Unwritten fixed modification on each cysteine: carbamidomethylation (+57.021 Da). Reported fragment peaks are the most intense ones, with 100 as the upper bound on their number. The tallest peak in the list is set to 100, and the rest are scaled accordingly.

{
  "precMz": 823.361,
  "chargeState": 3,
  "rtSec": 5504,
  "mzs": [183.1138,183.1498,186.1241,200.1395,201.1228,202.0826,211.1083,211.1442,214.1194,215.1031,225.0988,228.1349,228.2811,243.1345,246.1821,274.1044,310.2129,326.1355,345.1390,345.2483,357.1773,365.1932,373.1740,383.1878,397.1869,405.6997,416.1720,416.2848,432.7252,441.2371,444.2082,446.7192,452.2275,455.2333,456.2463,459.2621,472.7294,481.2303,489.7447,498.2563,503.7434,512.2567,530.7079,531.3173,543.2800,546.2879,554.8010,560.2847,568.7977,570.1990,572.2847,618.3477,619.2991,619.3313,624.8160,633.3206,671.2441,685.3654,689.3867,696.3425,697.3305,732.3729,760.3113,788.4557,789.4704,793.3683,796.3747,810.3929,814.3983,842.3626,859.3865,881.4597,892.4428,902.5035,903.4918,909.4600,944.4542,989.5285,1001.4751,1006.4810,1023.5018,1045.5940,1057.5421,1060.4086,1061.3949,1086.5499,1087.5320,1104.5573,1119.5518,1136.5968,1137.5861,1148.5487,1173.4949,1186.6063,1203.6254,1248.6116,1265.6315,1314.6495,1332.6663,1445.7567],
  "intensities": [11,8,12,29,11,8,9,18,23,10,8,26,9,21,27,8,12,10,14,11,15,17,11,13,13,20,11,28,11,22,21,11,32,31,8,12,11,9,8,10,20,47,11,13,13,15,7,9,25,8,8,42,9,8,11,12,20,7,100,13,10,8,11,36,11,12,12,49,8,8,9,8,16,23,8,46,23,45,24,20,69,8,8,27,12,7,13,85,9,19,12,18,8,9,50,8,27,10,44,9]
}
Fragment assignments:
459.2621: y5
732.3729: y7
944.4542: y9
472.7294: y9(2+)
1001.4751: y10
1148.5487: y11
570.1990: b5
671.2441: b6
1060.4086: b9
530.7079: b9(2+)
1173.4949: b10
Plausible peptides:
1. DMHGETPYEIM(+15.99)FGPDICGPGTK | 90%
Mods: oxidation on M11; Elemental formula: C106H158N26O36S3; Theoretical neutral mass: 2467.0494 Da; Intensity explained: 9%; Bond coverage: 9 of 21; Protein's organism: Bombyx mori; Measured neutral mass: 2467.061 Da; Order not fixed by the main ion series: D1-E5, P7-E9, P14-D15, I16-C17, G18-K22
Likely also present: LNHSPFNVNIEVDSNVASDAVVK/3 at m/z 823.42, with b2 228.1349, y2 246.1821, y3 345.2483, b3 365.1932, b4 452.2275, y5 531.3173, y6 618.3477, y7 689.3867, y8 788.4557, b7 810.3929, y9 902.5035, b8 909.4600, y10 989.5285, b9 1023.5018, y11 1104.5573, b10 1136.5968, y12 1203.6254, b11 1265.6315, y13 1332.6663, y14 1445.7567

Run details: Sample organism: Bombyx mori. The sample: material: whole animal; time: pupa, day 3 post-pupation; stage: pupa. The proteins had been digested by trypsin. Measured on Orbitrap Exploris 480 (HCD).